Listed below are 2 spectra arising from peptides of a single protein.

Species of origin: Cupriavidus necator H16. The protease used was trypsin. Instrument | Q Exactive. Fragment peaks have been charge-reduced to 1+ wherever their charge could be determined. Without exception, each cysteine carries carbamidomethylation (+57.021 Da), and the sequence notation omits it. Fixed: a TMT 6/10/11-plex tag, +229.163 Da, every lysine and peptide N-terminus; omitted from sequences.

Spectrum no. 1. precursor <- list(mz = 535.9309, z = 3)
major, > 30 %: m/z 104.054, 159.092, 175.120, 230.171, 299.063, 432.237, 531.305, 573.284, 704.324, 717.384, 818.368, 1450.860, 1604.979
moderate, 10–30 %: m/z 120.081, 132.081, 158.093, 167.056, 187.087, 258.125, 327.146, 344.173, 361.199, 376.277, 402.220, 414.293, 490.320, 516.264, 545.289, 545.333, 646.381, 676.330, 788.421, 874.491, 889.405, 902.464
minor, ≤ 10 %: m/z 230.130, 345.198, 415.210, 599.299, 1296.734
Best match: DGNGMNAWVAWR
Estimated confidence: very strong, 99%
Peak identities: 104.05 [imm. M], 158.09 [y_1-NH3], 159.09 [imm. W], 175.12 [y_1], 230.13 [int AW-CO], 230.17 [intact tag], 258.13 [int AW], 344.17 [y_2-NH3], 345.20 [b_1], 361.20 [y_2], 402.22 [b_2], 415.21 [y_3-NH3], 432.24 [y_3], 516.26 [b_3], 531.31 [y_4], 545.29 [a_4], 573.28 [b_4], 676.33 [a_5], 704.32 [b_5], 717.38 [y_5], 788.42 [y_6], 818.37 [b_6], 889.41 [b_7], 902.46 [y_7]

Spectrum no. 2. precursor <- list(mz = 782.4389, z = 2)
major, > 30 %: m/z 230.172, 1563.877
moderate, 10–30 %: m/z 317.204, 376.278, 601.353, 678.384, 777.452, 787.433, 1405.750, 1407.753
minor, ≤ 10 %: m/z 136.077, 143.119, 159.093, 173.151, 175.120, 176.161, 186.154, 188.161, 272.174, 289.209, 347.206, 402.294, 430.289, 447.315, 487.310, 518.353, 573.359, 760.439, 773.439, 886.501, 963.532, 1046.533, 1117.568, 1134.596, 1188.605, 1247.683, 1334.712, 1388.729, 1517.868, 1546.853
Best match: SLGNWVCAAK
Estimated confidence: very strong, 99%
Peak identities: 159.09 [imm. W], 230.17 [intact tag], 289.21 [a_1], 317.20 [b_1], 376.28 [y_1], 402.29 [a_2], 430.29 [b_2], 447.32 [y_2], 487.31 [b_3], 518.35 [y_3], 573.36 [a_4], 601.35 [b_4], 678.38 [y_4], 773.44 [precursor-H2O(2+)], 777.45 [y_5], 787.43 [b_5], 886.50 [b_6], 963.53 [y_6], 1046.53 [b_7], 1117.57 [b_8], 1134.60 [y_8], 1188.61 [b_9], 1247.68 [y_9], 1563.88 [precursor]

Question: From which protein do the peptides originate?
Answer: Lysozyme C (LYZ, P00698, Gallus gallus).

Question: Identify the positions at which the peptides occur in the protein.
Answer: SLGNWVCAAK (42-51), DGNGMNAWVAWR (119-130).

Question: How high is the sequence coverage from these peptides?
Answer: The peptides cover 22 of the 147 residues, i.e. 15%.